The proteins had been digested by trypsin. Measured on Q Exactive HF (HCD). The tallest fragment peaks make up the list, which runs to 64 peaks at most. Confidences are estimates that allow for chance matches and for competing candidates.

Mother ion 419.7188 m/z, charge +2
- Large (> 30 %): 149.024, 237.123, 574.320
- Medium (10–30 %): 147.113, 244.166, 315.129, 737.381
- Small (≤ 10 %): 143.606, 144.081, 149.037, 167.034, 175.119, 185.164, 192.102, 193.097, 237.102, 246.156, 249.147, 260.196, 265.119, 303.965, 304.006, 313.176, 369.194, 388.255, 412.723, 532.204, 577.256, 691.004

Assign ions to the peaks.
147.113 is y_1 +K | 260.196 is y_2 +L | 388.255 is y_3 +Q | 574.320 is y_5 +GE | 737.381 is y_6 +Y | 369.194 is y_6^2 | 265.119 is b_2 +TY | 237.123 is a_2 | 315.129 is int GEQ

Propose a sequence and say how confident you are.
TYGEQLK
How sure: 99%
Other candidates: n/a

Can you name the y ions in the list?
y1, y2, y3, y5 and y6.

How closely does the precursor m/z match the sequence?
The expected m/z is 419.7189, making the error -0.2 ppm.